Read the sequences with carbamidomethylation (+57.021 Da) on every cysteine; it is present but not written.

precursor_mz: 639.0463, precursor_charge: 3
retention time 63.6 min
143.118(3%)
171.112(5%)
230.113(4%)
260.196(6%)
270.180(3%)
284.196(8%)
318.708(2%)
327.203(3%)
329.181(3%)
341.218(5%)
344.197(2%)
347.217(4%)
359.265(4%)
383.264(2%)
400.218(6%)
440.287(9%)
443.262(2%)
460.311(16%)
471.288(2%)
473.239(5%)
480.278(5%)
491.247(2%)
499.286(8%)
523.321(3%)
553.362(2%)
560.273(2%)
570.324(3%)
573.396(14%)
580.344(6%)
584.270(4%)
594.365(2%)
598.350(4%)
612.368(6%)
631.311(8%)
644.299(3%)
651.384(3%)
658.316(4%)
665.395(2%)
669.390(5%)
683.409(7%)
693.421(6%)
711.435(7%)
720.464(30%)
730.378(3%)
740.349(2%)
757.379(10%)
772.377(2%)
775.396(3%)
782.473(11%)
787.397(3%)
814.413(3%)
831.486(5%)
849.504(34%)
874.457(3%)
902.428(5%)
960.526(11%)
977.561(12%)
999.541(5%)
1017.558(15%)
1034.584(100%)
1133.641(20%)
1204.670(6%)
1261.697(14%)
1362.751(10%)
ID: VAIVGITGAVGQEFLTVLK
Reliability: 0.99
Modifications: none | Formula: C89H151N21O25 | Monoisotopic mass: 1914.1190 Da | Backbone bonds with an ion: 16 of 18 | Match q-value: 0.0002 | Measured neutral mass: 1914.117 Da | Stretches of unproven order: V1-A2, L18-K19
Fragment assignments:
143.118  a2
171.112  b2
230.113  int TGA
260.196  y2
270.180  int IVG
284.196  b3
329.181  int GITG
341.218  int AIVG
359.265  y3
383.264  b4
440.287  b5
460.311  y4
480.278  y8-H2O^2+
491.247  int EFLT
553.362  b6
573.396  y5
693.421  b8-H2O
711.435  b8
720.464  y6
782.473  b9
831.486  y7-H2O
849.504  y7
960.526  y8-NH3
977.561  y8
1017.558  y9-NH3
1034.584  y9
1133.641  y10
1204.670  y11
1261.697  y12
1362.751  y13
Probable co-eluting peptide: LSFSGLLNAIDGVAAQEGR/3 at m/z 640.01, with y5 560.273, y6 631.311, y7 730.378, y8 787.397, y9 902.428

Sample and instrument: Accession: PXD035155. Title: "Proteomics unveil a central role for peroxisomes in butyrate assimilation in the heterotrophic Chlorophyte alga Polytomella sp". Sample source (organism): Polytomella sp. SAG 198.80. Conditions of this sample: strain: SAG 198.80; material: cells; medium: HBP medium with butyrate (1 gC/L); time: exponential growth phase. Protease: trypsin. What were the spectra measured on? Q Exactive HF.